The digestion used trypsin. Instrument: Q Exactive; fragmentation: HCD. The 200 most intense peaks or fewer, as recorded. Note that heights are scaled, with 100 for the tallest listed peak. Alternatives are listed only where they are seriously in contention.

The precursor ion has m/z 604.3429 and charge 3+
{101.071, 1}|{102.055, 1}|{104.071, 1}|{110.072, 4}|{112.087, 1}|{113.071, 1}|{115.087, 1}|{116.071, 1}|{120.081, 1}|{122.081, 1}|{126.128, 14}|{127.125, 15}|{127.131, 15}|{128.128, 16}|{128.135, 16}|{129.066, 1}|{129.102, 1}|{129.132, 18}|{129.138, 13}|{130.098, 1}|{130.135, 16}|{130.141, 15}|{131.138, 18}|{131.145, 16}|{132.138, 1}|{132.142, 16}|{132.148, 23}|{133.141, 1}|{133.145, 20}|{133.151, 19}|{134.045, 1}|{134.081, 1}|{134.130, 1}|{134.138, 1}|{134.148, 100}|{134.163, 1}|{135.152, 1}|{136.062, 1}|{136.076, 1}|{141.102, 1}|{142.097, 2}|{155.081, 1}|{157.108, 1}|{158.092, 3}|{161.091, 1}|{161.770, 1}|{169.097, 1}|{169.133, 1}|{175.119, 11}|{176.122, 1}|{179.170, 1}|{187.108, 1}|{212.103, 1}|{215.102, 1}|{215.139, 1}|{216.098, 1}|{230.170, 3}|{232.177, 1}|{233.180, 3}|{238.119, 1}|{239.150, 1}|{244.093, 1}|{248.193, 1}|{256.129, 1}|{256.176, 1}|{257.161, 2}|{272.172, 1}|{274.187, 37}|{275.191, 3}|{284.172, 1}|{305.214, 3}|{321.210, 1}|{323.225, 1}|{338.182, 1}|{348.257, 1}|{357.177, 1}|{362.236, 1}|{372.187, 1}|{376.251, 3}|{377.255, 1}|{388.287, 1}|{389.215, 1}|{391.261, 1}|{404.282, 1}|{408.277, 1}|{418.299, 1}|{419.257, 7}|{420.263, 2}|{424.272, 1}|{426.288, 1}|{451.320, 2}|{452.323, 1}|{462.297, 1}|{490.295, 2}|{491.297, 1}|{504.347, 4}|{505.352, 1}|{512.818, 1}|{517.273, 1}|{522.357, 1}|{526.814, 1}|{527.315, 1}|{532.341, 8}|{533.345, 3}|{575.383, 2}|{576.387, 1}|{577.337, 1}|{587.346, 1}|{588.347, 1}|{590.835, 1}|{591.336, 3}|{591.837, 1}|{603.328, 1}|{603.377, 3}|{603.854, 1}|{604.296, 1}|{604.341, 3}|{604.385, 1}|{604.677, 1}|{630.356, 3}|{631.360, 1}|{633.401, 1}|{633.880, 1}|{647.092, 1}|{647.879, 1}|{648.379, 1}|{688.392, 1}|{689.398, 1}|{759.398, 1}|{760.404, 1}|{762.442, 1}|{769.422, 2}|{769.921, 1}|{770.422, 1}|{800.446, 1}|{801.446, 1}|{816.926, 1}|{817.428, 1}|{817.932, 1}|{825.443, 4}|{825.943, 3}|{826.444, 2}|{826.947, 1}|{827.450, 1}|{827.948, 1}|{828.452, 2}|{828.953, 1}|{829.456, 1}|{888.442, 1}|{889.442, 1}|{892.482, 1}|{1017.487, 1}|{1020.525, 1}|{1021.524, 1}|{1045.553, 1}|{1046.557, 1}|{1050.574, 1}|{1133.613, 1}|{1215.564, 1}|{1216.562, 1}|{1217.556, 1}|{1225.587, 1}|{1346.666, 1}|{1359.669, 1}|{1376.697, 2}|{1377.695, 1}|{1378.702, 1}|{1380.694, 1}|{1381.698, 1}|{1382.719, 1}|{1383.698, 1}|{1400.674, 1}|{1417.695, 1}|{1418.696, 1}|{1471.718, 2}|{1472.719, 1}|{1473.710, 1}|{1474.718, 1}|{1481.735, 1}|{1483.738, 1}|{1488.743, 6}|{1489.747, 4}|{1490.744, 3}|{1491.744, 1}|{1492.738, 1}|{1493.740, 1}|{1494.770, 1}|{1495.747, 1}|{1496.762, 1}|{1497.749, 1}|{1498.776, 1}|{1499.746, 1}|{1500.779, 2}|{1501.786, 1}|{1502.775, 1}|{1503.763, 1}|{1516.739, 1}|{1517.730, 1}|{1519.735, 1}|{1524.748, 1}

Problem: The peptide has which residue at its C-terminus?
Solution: Arginine (R).

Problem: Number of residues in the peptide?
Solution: A total of 10 residues.

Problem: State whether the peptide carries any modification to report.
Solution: Yes, it has a TMTpro tag on the N-terminus and a TMTpro tag on K2.

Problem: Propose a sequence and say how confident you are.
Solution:
* (tmtpro)-GK(tmtpro)EEELQDVR | 99%

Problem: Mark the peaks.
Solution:
- tag reporter, 134.148
- y(2), 274.187
- tag reporter, 132.148
- tag reporter, 133.145
- tag reporter, 133.151
- tag reporter, 131.138
- tag reporter, 129.132
- tag reporter, 128.128
- tag reporter, 131.145
- tag reporter, 132.142
- tag reporter, 130.135
- tag reporter, 128.135
- tag reporter, 127.125
- tag reporter, 127.131
- tag reporter, 130.141
- tag reporter, 126.128
- tag reporter, 129.138
- y(1), 175.119
- b(5)^2+, 591.336
- y(2) isotope, 275.191
- tag ion, 305.214
- precursor^3+, 604.341
- y(1)-NH3, 158.092
- y(5), 630.356
- y(2)-NH3, 257.161
- b(8)^2+, 769.422
- imm(Q), 101.071
- y(7), 888.442
- y(6), 759.398
- b(4)^2+, 526.814
- imm(R-NH3), 112.087
- imm(E), 102.055
- b(3)^2+, 462.297
- y(3), 389.215
- y(8), 1017.487
- b(8)^2+ isotope, 769.921
- b(5)^2+ isotope, 591.837
- y(1) isotope, 176.122
- precursor^3+ isotope, 604.677
- y(1)-H2O, 157.108
- y(2)-H2O, 256.176
- tag reporter, 135.152
- y(5) isotope, 631.360
- y(7) isotope, 889.442
- tag reporter, 133.141
- b(1), 362.236
- b(6)^2+, 647.879
- y(3)-NH3, 372.187
- int. LQD, 357.177
- y(4), 517.273
- b(8)^2+ 2nd isotope, 770.422
- b(4)^2+ isotope, 527.315
- tag reporter, 132.138
- b(6)^2+ isotope, 648.379
- y(6) isotope, 760.404

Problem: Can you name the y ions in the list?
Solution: y1, y2, y3, y4, y5, y6, y7 and y8.

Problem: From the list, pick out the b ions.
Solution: b1, b3, b4, b5, b6 and b8.

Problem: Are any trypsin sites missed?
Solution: 1 left uncut: after K2.